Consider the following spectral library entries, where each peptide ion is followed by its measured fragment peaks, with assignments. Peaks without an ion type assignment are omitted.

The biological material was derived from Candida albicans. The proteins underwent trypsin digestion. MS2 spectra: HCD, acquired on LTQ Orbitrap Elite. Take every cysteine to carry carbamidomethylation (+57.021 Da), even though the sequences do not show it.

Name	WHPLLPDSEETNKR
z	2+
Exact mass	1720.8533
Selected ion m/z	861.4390
 Product m/z    intensity          Ion
======================================
     110.072           11       imm(H)
     158.094            2       y1-NH3
     159.093           14       imm(W)
     175.120           16           y1
     183.150            7 internal-PL-CO
     211.145           15  internal-PL
     235.120            3  internal-HP
     296.152           11           a2
     324.148           74           b2
     324.228            6 internal-PLL
     417.255            2           y3
     421.200            2           b3
     518.312            2           y4
     534.285            3           b4
     538.262            2        b9^2+
     647.369            6           b5
     699.868            6       y12^2+
     759.391            3   y13-H2O^2+
     845.414            5       y7-H2O
     852.926            2     p-NH3^2+
     863.436          100           y7
    1058.478            2       y9-NH3
    1188.593            5          y10
    1301.670            3          y11
    1398.733           59          y12
//
Chance of being right: 0.99

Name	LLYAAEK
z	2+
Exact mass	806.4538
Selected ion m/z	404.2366
 Product m/z    intensity          Ion
======================================
     102.056           10       imm(E)
     129.103           65       y1-H2O
     130.087           29       y1-NH3
     136.076           89       imm(Y)
     147.114           57           y1
     199.182          100           a2
     227.177           18           b2
     258.146           30       y2-H2O
     272.125            7 internal-AAE
     276.156           27           y2
     306.147           25 internal-YAA
     347.194           45           y3
     418.232           41           y4
     435.189            8 internal-YAAE
     581.297           73           y5
     694.377           31           y6
//
Chance of being right: 0.99

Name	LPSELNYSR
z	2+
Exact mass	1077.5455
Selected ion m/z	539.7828
 Product m/z    intensity          Ion
======================================
     102.056            3       imm(E)
     112.088            2   imm(R-NH3)
     136.076            4       imm(Y)
     157.098           16 internal-PS-CO
     158.093            1       y1-NH3
     167.082            7 internal-PS-H2O
     175.120            9           y1
     183.150           20           a2
     185.093           20  internal-PS
     189.088            4 internal-SE-CO
     199.072            2 internal-SE-H2O
     211.145           11           b2
     217.083            6  internal-SE
     228.135            3  internal-LN
     245.125            3       y2-NH3
     262.153            8           y2
     280.167            1       b3-H2O
     296.126            9 internal-PSE-H2O
     298.178            2           b3
     312.157            1 internal-SEL-H2O
     314.136           12 internal-PSE
     330.168            1 internal-SEL
     357.179            1 internal-ELN
     399.228            2           a4
     408.191            2       y3-NH3
     425.218            7           y3
     427.222            7           b4
     444.212            1 internal-SELN
     474.236            3    y8-H2O^2+
     474.733            3    y8-NH3^2+
     483.241           54        y8^2+
     522.237            3       y4-NH3
     635.321            2       y5-NH3
     652.345           31           y5
     763.380            3       y6-H2O
     764.365            2       y6-NH3
     781.388           29           y6
     850.413            8       y7-H2O
     868.420          100           y7
     948.450            1       y8-NH3
     965.474           30           y8
//
Chance of being right: 0.99

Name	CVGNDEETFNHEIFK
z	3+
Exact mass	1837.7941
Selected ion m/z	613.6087
 Product m/z    intensity          Ion
======================================
     102.056           12       imm(E)
     110.072           16       imm(H)
     120.082           77       imm(F)
     129.103           38       y1-H2O
     130.087           23       y1-NH3
     133.044           22           a1
     147.114           41           y1
     232.113          100           a2
     260.108           11           b2
     287.100            9 internal-GND
     294.183           17           y2
     673.369            6           y5
     787.419            8           y6
     934.481            6           y7
    1035.533            8           y8
//
Chance of being right: 0.99

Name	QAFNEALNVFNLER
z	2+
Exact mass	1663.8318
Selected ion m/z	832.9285
 Product m/z    intensity          Ion
======================================
     101.072           20           a1
     120.082          100       imm(F)
     172.109           31           a2
     175.120           42           y1
     182.094           19       b2-H2O
     200.104           36           b2
     200.141           13 internal-LN-CO
     228.136           11  internal-LN
     244.094           18  internal-NE
     262.120           55  internal-FN
     347.174           18           b3
     375.205           19 internal-FNL
     444.191           12       b4-NH3
     531.295           11           y4
     573.234           27       b5-NH3
     678.361           32           y5
     777.430           17           y6
     823.919           21     p-H2O^2+
     891.473           48           y7
    1004.561           34           y8
    1075.596           41           y9
    1204.637           17          y10
    1318.680           21          y11
    1465.748           20          y12
//
Chance of being right: 0.99